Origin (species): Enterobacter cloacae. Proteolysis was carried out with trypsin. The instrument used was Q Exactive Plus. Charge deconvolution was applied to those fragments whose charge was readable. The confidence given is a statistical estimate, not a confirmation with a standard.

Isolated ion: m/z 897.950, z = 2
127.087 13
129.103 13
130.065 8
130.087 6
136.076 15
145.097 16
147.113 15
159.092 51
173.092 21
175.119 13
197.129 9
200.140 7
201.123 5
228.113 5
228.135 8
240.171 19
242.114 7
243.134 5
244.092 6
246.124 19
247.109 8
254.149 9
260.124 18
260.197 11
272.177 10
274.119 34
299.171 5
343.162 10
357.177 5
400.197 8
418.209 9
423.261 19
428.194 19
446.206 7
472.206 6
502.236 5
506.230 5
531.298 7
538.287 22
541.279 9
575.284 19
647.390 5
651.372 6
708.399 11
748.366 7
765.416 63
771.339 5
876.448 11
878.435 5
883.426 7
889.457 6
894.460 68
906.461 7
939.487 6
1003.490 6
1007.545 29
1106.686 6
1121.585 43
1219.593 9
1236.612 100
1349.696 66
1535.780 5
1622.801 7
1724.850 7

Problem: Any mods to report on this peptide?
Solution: Modifications to report: none.

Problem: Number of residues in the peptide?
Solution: A total of 16 residues.

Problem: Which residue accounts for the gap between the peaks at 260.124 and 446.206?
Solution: A residue mass of 186.079, that of tryptophan (W), matches the observed gap of 186.082.

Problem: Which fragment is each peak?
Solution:
- y1, 147.113
- y2, 260.197
- y3, 423.261
- y4, 538.287
- y5, 651.372
- y6, 708.399
- y7, 765.416
- y8, 894.460
- y9, 1007.545
- y10, 1121.585
- y11, 1236.612
- y12, 1349.696
- y13, 1535.780
- y14, 1622.801
- b2, 173.092
- b3, 260.124
- b4, 446.206
- y1-H2O, 129.103
- y1-NH3, 130.087
- y8-H2O, 876.448
- y11-NH3, 1219.593
- b3-H2O, 242.114
- b4-H2O, 428.194
- b5-H2O, 541.279
- b7-NH3, 771.339
- b8-H2O, 883.426
- a2, 145.097
- a4, 418.209
- int(NL-CO), 200.140
- int(NL), 228.135
- int(LE), 243.134
- int(EGG), 244.092
- int(SW-CO), 246.124
- int(SW), 274.119
- int(LDN), 343.162
- int(NLE), 357.177
- int(DNLE), 472.206
- int(SWLD), 502.236
- Y immonium, 136.076
- W immonium, 159.092

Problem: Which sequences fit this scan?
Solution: TASWLDNLEGGIDYLK, 0.99